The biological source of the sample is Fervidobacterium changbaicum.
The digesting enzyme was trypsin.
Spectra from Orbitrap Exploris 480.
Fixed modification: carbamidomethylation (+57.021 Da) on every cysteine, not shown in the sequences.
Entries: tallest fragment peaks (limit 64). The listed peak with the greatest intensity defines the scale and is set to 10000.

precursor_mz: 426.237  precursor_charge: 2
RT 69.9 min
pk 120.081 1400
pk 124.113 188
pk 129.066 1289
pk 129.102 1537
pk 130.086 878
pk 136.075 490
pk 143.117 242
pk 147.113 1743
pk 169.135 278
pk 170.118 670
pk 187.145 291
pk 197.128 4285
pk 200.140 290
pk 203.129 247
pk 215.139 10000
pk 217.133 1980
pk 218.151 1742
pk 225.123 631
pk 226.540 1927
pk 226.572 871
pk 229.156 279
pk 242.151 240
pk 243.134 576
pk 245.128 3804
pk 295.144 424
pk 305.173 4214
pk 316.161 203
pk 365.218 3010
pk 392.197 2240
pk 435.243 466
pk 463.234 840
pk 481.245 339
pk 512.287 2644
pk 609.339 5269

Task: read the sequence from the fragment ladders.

For precursor m/z 426.237 and charge 2+: neutral mass 850.459 Da.

The y series is read from the C-terminus and starts from water plus a proton (19.018):
y1 147.113: +128.095 = K
y2 218.151: +71.038 = A
y3 365.218: +147.067 = F
y4 512.287: +147.069 = F
y5 609.339: +97.052 = P
Subtract the last y ion from the whole peptide (MH+): 242.13 = tentatively E + L/I, or K + N, order unknown

These singly charged ions give only part of the sequence: (242.13 Da)PFFAK.

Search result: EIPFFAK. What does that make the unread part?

242.13 Da is EI, whose residues add up to 242.127.
Calculated mass 850.459 Da; observed 850.459 Da.

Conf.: 0.99
Fragment annotation: 215.139 [a2+], 609.339 [y5+], 305.173 [y5++], 245.128 [PF internal], 365.218 [y3+], 512.287 [y4+], 392.197 [PFF internal], 217.133 [PF-CO internal], 147.113 [y1+], 218.151 [y2+], 129.102 [y1-H2O+], 120.081 [immonium F], 130.086 [y1-NH3+], 463.234 [PFFA internal], 225.123 [b2-H2O+], 243.134 [b2+], 295.144 [FF internal], 200.140 [y2-H2O+]